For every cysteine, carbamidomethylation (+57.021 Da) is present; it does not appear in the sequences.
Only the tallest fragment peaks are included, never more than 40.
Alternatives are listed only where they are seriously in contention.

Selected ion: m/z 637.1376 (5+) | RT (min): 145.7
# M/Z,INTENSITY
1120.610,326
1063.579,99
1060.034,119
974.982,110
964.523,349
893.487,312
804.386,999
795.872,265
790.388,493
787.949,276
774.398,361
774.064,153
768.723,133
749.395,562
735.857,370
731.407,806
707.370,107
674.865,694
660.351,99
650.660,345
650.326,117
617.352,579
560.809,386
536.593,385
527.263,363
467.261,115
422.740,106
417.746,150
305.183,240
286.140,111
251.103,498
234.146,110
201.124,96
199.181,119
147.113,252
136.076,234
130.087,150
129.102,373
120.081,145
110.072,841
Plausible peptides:
1) DYVRSKIAEYMNHLIDIGVAGFRIDASK [0.50]
2) DYVRSKIAEYMNHLIDIGVAGFRLDASK [0.50]
Ions assigned (top candidate): imm. H 110.072; imm. F 120.081; y1-H2O+ 129.102; y1-NH3+ 130.087; imm. Y 136.076; y1+ 147.113; y2+ 234.146; a2+ 251.103; int(DIG) 286.140; y3+ 305.183; b7-H2O++ 422.740; b8++ 467.261; b13+++ 536.593; y11++ 560.809; y12++ 617.352; b16+++ 650.326; y13++ 674.865; y19+++ 707.370; y14++ 731.407; b12++ 735.857; b6+ 749.395; y21+++ 774.064; y21+++ isotope 774.398; y15++ 787.949; b13-NH3++ 795.872; b13++ 804.386; y8+ 893.487; y9+ 964.523; b16++ 974.982; b18++ 1060.034; y11+ 1120.610

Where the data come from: In terms of species, the sample is from Homo sapiens. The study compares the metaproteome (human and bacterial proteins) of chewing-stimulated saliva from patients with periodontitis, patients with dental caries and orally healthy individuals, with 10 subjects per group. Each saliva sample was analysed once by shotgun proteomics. Sample details: material: stimulated saliva; extract: LysC and trypsin digest; method: nano-LC C18 reversed phase, Q Exactive HF, top12 DDA HCD. The peptides come from proteins digested with trypsin. Fragmentation: HCD.